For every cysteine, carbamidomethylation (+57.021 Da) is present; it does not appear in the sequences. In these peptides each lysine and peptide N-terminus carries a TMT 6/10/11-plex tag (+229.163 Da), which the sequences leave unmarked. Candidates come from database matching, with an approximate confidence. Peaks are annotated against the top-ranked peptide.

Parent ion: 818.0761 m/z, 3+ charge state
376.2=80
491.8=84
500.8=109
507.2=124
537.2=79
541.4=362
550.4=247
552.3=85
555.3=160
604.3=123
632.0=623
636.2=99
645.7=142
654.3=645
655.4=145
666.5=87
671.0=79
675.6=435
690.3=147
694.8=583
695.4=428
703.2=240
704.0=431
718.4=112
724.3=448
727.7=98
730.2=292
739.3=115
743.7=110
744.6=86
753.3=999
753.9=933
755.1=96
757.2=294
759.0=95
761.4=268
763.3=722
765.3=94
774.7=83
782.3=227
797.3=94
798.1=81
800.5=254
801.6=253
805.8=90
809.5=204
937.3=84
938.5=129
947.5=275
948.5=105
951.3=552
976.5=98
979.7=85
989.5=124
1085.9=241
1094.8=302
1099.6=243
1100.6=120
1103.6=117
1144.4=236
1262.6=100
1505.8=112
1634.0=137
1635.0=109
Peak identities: 552.3: y5, 947.5: y9, 1103.6: y11, 507.2: b3, 604.3: b4, 1099.6: b9, 1262.6: b10, 632.0: b10(2+), 675.6: b11(2+), 704.0: b12(2+), 1505.8: b13, 753.3: b13(2+), 1634.0: b14, 951.3: b17(2+), 979.7: b18(2+), 1094.8: b20(2+), 1144.4: b21(2+), 376.2: y3-H2O, 666.5: b11-H2O(2+), 694.8: b12-H2O(2+), 948.5: y9+i, 1100.6: b9+i, 1635.0: b14+i
Best match: YGGPPPDSVYSGVQPGIGTEVF (90%)
PTMs: only the fixed ones
Molecular formula: C110[13C]4H167N24[15N]O35
Error: -3.9 ppm
Backbone bonds with an ion: 12 of 21
Order not fixed by the main ion series: Y1-G3, P5-V9, P15-I17, T19-E20

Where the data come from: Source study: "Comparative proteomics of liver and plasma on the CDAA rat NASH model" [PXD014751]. The sample was taken from Rattus norvegicus. Sample details: strain: Han Wistar (RjHan:WI); time: 12 weeks on diet; diet: CDAA and CSAA animals mixed in one TMT plex. Cleaved with trypsin. Instrument = Orbitrap Fusion Lumos; fragmentation = CID. Expect fragment mass errors of up to 0.5 m/z.